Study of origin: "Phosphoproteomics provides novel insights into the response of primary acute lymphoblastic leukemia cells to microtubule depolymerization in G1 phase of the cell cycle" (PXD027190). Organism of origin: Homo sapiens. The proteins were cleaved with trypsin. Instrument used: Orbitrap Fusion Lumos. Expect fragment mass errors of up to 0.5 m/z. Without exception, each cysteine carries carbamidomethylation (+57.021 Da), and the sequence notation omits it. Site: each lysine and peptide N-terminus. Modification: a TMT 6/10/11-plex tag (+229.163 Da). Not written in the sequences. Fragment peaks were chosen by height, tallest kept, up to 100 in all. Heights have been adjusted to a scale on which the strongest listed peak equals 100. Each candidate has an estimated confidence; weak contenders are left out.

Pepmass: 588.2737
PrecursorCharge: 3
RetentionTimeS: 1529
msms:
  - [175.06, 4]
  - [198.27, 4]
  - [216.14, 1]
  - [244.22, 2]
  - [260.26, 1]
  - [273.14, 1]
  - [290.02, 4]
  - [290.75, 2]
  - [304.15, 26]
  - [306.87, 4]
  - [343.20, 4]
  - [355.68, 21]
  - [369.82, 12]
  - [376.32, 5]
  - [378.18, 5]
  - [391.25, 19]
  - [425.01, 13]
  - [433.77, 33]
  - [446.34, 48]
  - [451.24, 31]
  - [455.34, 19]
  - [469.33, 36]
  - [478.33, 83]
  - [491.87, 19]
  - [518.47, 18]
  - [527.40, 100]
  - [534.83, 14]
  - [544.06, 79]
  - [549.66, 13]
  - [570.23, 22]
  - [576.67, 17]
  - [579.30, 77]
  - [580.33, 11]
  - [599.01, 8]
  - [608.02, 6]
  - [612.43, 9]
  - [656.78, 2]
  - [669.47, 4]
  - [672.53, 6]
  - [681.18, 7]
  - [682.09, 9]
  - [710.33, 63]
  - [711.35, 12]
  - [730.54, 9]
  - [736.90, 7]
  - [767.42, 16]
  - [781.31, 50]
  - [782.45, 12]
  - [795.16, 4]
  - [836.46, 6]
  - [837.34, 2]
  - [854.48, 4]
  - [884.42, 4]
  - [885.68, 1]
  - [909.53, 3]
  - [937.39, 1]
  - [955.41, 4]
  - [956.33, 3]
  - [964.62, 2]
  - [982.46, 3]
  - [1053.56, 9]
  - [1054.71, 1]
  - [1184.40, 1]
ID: IS[Phospho]SLGSQAMQM[Oxidation]ER
Probability correct: 60%
Also possible: ISS[Phospho]LGSQAMQM[Oxidation]ER (confidence 40%)
Protein match: Breakpoint cluster region protein (BCR, P11274); Residues: 200-212
Fragment matches under the best match: [(175.06, "y(1) +R"), (304.15, "y(2) +E"), (451.24, "y(3) +M[Oxidation]"), (579.30, "y(4) +Q"), (710.33, "y(5) +M"), (781.31, "y(6) +A"), (391.25, "y(6)++"), (909.53, "y(7) +Q"), (455.34, "y(7)++"), (343.20, "b(1) +I"), (767.42, "b(5)"), (854.48, "b(6) +S"), (982.46, "b(7) +Q"), (491.87, "b(7)++"), (656.78, "b(10)++ +AMQ"), (730.54, "b(11)++ +M[Oxidation]"), (795.16, "b(12)++ +E"), (446.34, "y(7)-H2O++"), (612.43, "b(4)-H3PO4"), (669.47, "b(5)-H3PO4"), (836.46, "b(6)-H2O"), (478.33, "b(8)-H3PO4++"), (544.06, "b(9)-H3PO4++"), (608.02, "b(10)-H3PO4++"), (355.68, "y(5)++ or b(4)++"), (518.47, "b(8)-H2O++ or y(9)-H2O++"), (527.40, "y(9)++ or b(8)++"), (1053.56, "b(8) or y(9)"), (580.33, "y(4) isotope"), (711.35, "y(5) isotope"), (782.45, "y(6) isotope"), (837.34, "b(6)-H2O isotope")]